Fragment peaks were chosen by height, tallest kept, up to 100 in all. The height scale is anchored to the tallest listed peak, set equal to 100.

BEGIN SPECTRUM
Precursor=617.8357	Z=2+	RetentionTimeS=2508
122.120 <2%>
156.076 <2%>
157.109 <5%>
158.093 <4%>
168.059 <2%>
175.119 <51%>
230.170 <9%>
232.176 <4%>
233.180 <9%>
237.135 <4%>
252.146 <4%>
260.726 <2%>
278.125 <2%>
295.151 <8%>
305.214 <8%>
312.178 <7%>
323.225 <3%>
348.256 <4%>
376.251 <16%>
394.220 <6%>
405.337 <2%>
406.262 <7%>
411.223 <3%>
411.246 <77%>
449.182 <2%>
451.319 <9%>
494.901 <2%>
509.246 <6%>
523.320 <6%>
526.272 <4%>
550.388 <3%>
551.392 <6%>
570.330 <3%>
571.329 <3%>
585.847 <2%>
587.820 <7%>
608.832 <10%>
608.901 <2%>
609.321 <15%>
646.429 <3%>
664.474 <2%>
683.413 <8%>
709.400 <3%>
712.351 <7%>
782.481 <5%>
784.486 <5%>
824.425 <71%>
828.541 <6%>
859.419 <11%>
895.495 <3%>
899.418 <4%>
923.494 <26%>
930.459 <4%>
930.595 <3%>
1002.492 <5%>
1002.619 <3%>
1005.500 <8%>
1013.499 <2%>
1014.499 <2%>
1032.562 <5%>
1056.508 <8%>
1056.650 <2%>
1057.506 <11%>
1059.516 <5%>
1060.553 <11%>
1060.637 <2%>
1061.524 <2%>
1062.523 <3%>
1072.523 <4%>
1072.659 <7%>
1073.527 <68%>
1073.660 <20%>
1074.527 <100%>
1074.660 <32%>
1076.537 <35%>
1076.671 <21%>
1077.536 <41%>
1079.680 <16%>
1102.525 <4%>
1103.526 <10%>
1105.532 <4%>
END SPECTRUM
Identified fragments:
y1 +R	175.119
y2 +H	312.178
y3 +V	411.246
y4 +D	526.272
y5 +W	712.351
y6 +F	859.419
b1 +[TMTpro]-A	376.251
b2 +F	523.320
b3 +W	709.400
b4 +D	824.425
b5 +V	923.494
b6 +H	1060.553
y1-H2O	157.109
y1-NH3	158.093
y2-NH3	295.151
y3-NH3	394.220
y4-NH3	509.246
a1	348.256
a5	895.495
a6	1032.562
p-H2O(2+)	608.832
p-NH3(2+)	609.321
internal FWD	449.182
whole tag	305.214
Interpretation: [TMTpro]-AFWDVHR, probability 99%
Modified residues: a TMTpro tag on the N-terminus
Elemental formula: C52[13C]7H84N14[15N]2O13
Calculated monoisotopic mass: 1233.6579 Da
Intensity explained: 40%

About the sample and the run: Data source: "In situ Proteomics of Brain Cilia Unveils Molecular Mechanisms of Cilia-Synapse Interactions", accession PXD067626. Species: Mus musculus. Conditions of this sample: extract: streptavidin-enriched biotinylated proteins; fraction: fraction 9. Protease: trypsin. These are HCD spectra.